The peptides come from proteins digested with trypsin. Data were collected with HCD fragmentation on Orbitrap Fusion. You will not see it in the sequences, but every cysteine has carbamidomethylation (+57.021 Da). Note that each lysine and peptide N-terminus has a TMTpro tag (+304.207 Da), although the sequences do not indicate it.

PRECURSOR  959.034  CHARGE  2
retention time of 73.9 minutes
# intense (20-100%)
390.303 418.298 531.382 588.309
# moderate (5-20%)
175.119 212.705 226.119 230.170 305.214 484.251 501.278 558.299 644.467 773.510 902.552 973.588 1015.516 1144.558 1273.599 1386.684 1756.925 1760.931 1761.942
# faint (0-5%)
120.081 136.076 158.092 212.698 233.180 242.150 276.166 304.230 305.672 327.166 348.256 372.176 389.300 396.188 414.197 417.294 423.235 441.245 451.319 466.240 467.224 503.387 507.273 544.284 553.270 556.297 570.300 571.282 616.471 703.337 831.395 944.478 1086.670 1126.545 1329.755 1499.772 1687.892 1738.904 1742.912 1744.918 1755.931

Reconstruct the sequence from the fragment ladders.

The precursor at m/z 959.034 with charge 2+ has a neutral mass of 1916.053 Da.

y ions read from the C-terminal end; the starting point is water plus a proton (19.018):
y1 175.119: +156.101 = R
y2 276.166: +101.047 = T
y4 501.278: +225.112 = a gap (could be P + Q, in either order)
y5 588.309: +87.031 = S
y6 703.337: +115.028 = D
y7 831.395: +128.058 = Q
y8 944.478: +113.083 = L/I
y9 1015.516: +71.038 = A
y10 1144.558: +129.042 = E
y11 1273.599: +129.041 = E
y12 1386.684: +113.085 = L/I
y13 1499.772: +113.088 = L/I
From the last y ion to the whole peptide (MH+): 417.29 = L/I with the terminal +304.21

With a proton (1.007) as the starting point, the b ladder from the N-terminus reads:
b1 418.298: +417.291 = L/I with the terminal +304.21
b2 531.382: +113.084 = L/I
b3 644.467: +113.085 = L/I
b4 773.510: +129.043 = E
b5 902.552: +129.042 = E
b6 973.588: +71.036 = A
b7 1086.670: +113.082 = L/I
b9 1329.755: +243.085 = a gap (could be D + Q, or E + N, or G + W, in either order)

From these steps alone: LLLEEALQDS<225.112>TR. Any L could be I.

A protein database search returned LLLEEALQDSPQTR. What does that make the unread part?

225.112 Da is PQ, whose residues add up to 225.111.
Peptide mass: 1916.054 Da (calculated).

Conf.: 0.99
Matched peaks: 158.092 y1-NH3; 175.119 y1; 226.119 internal PQ; 242.150 internal LQ; 276.166 y2; 305.214 cleaved tag; 327.166 internal PQT; 372.176 internal LEE; 390.303 a1; 414.197 internal SPQT; 418.298 b1; 484.251 y4-NH3; 501.278 y4; 503.387 a2; 531.382 b2; 570.300 y5-H2O; 571.282 y5-NH3; 588.309 y5; 616.471 a3; 644.467 b3; 703.337 y6; 773.510 b4; 831.395 y7; 902.552 b5; 944.478 y8; 973.588 b6; 1015.516 y9; 1086.670 b7; 1126.545 y10-H2O; 1144.558 y10; 1273.599 y11; 1329.755 b9; 1386.684 y12; 1499.772 y13